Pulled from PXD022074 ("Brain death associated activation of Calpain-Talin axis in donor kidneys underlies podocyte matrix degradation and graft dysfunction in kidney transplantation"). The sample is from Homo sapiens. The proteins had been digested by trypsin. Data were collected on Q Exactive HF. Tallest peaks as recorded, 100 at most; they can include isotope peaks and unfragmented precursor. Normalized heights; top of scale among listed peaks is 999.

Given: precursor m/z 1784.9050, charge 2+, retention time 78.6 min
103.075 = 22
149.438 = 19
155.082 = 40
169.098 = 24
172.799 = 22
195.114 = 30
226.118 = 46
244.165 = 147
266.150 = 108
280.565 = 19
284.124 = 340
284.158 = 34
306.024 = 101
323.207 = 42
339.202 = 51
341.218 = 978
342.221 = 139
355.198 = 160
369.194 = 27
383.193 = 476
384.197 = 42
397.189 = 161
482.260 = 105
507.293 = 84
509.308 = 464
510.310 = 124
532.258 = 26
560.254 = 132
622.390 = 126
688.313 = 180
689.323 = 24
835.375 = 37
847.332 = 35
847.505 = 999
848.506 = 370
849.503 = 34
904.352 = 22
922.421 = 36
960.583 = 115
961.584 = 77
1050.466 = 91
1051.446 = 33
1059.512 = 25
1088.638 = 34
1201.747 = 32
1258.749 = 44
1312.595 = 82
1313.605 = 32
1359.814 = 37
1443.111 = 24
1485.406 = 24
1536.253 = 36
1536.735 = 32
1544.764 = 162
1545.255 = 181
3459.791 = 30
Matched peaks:
| m/z | ion |
|---|---|
| 155.082 | b2 |
| 169.098 | PA internal |
| 195.114 | PP internal |
| 226.118 | PQ internal |
| 244.165 | y2 |
| 266.150 | PPA internal |
| 284.124 | b3 |
| 323.207 | y3-H2O |
| 339.202 | QIP internal |
| 341.218 | y3 |
| 342.221 | y3 M+1 |
| 355.198 | a4 |
| 383.193 | b4 |
| 384.197 | b4 M+1 |
| 397.189 | PPAM internal |
| 482.260 | b5 |
| 507.293 | PQLPA internal |
| 509.308 | y5 |
| 510.310 | y5 M+1 |
| 560.254 | PPAMY internal |
| 622.390 | y6 |
| 688.313 | PPAMYQ internal |
| 847.505 | y8 |
| 848.506 | y8 M+1 |
| 849.503 | y8 M+2 |
| 960.583 | y9 |
| 961.584 | y9 M+1 |
| 1088.638 | y10 |
| 1201.747 | y11 |
| 1258.749 | y12 |
| 1359.814 | y13 |
Rank 1: [Delta:H(2)C(2)]-AGEVVPPAMYQFSQYVC[Carbamidomethyl]QQTGLQIPQLPAPPK
Estimated confidence: 40%